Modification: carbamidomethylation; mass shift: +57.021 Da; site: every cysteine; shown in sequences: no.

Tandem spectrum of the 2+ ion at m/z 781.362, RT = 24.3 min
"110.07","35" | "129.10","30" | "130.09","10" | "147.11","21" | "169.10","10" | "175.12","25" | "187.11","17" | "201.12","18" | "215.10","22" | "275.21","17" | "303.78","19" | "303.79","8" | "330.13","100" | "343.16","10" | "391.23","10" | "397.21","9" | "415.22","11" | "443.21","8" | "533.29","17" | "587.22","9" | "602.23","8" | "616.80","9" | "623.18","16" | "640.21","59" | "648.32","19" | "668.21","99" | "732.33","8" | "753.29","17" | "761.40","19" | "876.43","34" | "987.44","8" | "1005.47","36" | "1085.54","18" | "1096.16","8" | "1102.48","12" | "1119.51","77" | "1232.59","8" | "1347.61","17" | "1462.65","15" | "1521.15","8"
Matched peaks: 147.11 (y1) | 275.21 (y2) | 533.29 (y4) | 648.32 (y5) | 761.40 (y6) | 876.43 (y7) | 1005.47 (y8) | 1119.51 (y9) | 1232.59 (y10) | 616.80 (y10^2) | 1347.61 (y11) | 1462.65 (y12) | 215.10 (b2) | 330.13 (b3) | 443.21 (b4) | 129.10 (y1-H2O) | 130.09 (y1-NH3) | 1102.48 (y9-NH3) | 187.11 (a2) | 415.22 (a4) | 343.16 (internal DLN)
Suggested sequence: VDDLNEDLDEEKK (0.99)
PTMs: none; Chemical formula: C64H104N16O29; Calculated mass: 1560.7155 Da; Matched intensity: 56%; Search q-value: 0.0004; Order taken from the database: none

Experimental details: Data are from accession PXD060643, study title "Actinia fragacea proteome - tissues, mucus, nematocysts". The sample was sourced from Actinia fragacea. Experimental condition: extract: SDT buffer protein extract, trypsin digest. The proteins were cleaved with trypsin. Spectra were recorded on Q Exactive HF using HCD fragmentation.